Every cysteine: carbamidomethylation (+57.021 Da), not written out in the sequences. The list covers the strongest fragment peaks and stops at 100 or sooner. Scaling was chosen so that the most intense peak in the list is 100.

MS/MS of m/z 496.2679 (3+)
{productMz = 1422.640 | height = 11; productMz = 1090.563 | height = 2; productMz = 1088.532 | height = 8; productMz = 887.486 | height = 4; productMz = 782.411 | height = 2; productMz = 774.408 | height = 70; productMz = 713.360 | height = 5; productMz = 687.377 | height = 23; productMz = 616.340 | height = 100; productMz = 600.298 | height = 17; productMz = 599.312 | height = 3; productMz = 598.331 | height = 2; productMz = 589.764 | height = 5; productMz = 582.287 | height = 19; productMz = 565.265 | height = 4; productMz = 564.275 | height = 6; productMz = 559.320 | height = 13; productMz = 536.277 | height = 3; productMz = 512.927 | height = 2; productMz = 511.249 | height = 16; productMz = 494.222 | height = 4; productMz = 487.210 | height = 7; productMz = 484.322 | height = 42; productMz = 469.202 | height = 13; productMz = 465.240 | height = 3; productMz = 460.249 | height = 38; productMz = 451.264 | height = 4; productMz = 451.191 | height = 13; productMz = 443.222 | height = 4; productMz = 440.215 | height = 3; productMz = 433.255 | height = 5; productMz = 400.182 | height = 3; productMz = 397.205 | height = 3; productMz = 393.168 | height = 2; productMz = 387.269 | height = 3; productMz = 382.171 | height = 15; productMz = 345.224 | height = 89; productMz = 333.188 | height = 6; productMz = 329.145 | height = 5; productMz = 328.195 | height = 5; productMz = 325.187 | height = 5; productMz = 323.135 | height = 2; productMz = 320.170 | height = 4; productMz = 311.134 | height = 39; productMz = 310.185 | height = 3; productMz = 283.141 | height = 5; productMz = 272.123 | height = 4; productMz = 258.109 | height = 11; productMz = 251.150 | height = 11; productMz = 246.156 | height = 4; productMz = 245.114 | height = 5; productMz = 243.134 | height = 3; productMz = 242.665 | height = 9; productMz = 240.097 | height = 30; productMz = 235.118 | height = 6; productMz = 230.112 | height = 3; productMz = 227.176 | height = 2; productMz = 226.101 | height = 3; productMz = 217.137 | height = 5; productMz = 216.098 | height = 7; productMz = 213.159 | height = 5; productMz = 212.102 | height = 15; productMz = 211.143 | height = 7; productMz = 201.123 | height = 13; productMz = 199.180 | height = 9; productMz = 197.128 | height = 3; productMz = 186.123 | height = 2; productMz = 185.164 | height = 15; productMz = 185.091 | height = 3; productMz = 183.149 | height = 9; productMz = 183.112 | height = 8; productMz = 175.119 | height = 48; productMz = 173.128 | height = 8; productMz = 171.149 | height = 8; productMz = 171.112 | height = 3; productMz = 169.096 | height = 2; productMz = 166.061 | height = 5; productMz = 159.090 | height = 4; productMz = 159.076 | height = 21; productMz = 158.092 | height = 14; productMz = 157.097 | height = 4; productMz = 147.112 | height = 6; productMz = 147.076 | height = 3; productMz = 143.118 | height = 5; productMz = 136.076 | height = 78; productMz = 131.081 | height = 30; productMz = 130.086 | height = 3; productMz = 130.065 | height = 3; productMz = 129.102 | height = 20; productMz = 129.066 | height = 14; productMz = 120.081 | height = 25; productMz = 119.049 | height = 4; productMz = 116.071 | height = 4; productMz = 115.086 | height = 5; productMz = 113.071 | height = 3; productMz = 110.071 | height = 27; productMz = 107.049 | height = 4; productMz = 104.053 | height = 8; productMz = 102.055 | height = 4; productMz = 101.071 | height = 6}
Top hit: EQAASLIASGVDGLR - probable, 85%; else EQAASLISAGVDGLR - outside chance, 15%
The peaks leave doubt about the order of one residue pair.
Chemical formula: C62H107N19O23
Monoisotopic mass: 1485.7787 Da
Backbone bonds with an ion: 11 of 14
Assignments for the first candidate:
616.340 → y6
345.224 → y3
774.408 → y8
175.119 → y1
311.134 → b3-H2O
460.249 → y4
131.081 → int AS-CO
240.097 → b2-H2O
159.076 → int AS
129.102 → int GV-CO
582.287 → b6-H2O
600.298 → b6
382.171 → b4-H2O
158.092 → y1-NH3
201.123 → int SL
469.202 → b5-H2O
559.320 → y5
258.109 → b2
199.180 → int LI-CO
183.112 → int SL-H2O
173.128 → int SL-CO
216.098 → int ASG
487.210 → b5
101.071 → immonium Q
329.145 → b3
328.195 → y3-NH3
143.118 → int GL-CO
157.097 → int GV
443.222 → y4-NH3
102.055 → a1
272.123 → int GVD
887.486 → y9
400.182 → b4
599.312 → y6-NH3
230.112 → a2
171.112 → int GL
598.331 → y6-H2O
227.176 → int LI

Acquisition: Organism of origin: Saccharomycopsis capsularis. Conditions of this sample: strain: CBS5638; material: cells; treatment: sporulation; time: 24 days; medium: YM agar. The protease here was trypsin. Recorded on Q Exactive. Note that fragments of known charge are reported as if singly charged.